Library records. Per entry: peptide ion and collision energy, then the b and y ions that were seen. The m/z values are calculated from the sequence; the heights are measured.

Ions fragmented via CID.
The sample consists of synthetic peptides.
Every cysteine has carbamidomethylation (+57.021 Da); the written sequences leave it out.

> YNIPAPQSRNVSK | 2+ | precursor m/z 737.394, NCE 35
234.145	40	y_2
278.114	331	b_2
333.213	14	y_3
391.198	82	b_3
447.256	21	y_4
458.254	258	y_8^2
488.250	14	b_4
493.773	46	y_9^2
514.270	13	b_9^2
542.299	999	y_10^2
559.287	46	b_5
571.291	19	b_10^2
598.841	287	y_11^2
603.357	23	y_5
620.825	49	b_11^2
655.862	54	y_12^2
656.340	31	b_6
664.341	24	b_12^2
690.389	66	y_6
784.399	14	b_7
818.448	13	y_7
871.431	5	b_8
915.501	370	y_8
986.538	84	y_9
1027.532	17	b_9
1083.591	991	y_10
1141.575	25	b_10
1196.675	21	y_11
1240.643	167	b_11
1310.718	5	y_12
1327.675	73	b_12

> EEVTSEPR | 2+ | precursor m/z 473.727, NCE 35
175.119	49	y_1
244.627	13	y_4^2
259.092	73	b_2
272.172	999	y_2
295.151	35	y_5^2
344.685	161	y_6^2
358.161	63	b_3
401.214	327	y_3
409.206	15	y_7^2
459.209	61	b_4
488.246	492	y_4
546.241	13	b_5
589.294	450	y_5
675.283	25	b_6
688.362	136	y_6
772.336	21	b_7
817.405	6	y_7

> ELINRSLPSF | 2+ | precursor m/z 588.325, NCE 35
166.086	3	y_1
243.134	19	b_2
253.118	49	y_2
350.171	999	y_3
356.218	9	b_3
357.201	2	b_6^2
413.743	1	b_7^2
462.269	38	b_8^2
463.255	50	y_4
467.261	27	y_8^2
470.261	4	b_4
505.785	88	b_9^2
523.803	8	y_9^2
550.287	13	y_5
626.362	27	b_5
706.388	11	y_6
713.394	33	b_6
820.431	50	y_7
826.478	959	b_7
923.531	1	b_8
933.515	40	y_8
1010.563	11	b_9

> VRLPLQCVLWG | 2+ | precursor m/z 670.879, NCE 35
256.177	14	b_2
262.119	103	y_2
290.202	1	b_5^2
354.232	1	b_6^2
369.261	15	b_3
375.203	32	y_3
434.247	4	b_7^2
466.314	1	b_4
474.271	8	y_4
483.781	36	b_8^2
540.323	123	b_9^2
579.398	20	b_5
633.363	999	b_10^2
707.456	43	b_6
762.360	9	y_6
867.487	18	b_7
966.555	75	b_8
972.497	13	y_8
1079.639	302	b_9
1085.581	20	y_9
1241.682	1	y_10